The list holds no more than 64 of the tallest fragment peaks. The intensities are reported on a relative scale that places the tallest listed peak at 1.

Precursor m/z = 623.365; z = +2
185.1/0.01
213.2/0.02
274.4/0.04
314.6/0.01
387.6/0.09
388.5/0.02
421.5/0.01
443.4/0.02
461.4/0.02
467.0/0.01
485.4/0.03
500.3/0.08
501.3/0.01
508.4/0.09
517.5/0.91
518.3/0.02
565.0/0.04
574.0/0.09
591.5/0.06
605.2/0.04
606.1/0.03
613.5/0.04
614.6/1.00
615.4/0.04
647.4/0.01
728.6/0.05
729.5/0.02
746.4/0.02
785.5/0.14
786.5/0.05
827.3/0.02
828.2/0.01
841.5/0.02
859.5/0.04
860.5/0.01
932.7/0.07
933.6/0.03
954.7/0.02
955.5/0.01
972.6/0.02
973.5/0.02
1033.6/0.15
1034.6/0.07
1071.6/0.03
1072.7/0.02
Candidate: VLTM[Oxidation]GDILLVR (prob. 0.99)
Modifications: oxidation on M4
Calculated mass: 1244.7162 Da
Explained intensity: 87%
Bond coverage: 9 of 10
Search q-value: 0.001
Protein's organism: Synechocystis sp.
Stretches of unproven order: G5-D6
Matched peaks:
b2	213.2
y2	274.4
y3	387.6
y3 13C	388.5
b4-18	443.4
b4	461.4
y4 or b5-18	500.3
y9-18^2	508.4
y9^2	517.5
y10^2	574.0
y5	613.5
parent-18^2	614.6
b7	746.4
y7	785.5
y7 13C	786.5
b8-18	841.5
b8	859.5
b8 13C	860.5
y8	932.7
y8 13C	933.6
b9	972.6
y9	1033.6
y9 13C	1034.6
b10	1071.6
b10 13C	1072.7

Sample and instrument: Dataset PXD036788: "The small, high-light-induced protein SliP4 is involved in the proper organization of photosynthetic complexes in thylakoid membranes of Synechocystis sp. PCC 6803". Source organism: Synechocystis sp. PCC 6803. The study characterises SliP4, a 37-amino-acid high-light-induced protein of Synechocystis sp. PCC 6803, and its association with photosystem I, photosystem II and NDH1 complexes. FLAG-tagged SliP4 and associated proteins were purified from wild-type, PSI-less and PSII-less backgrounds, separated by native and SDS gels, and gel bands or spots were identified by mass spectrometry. Enzymatic digestion was performed using trypsin. The spectra were recorded on LTQ Orbitrap Velos. Fragments were measured at unit resolution, so match them within 0.5 m/z.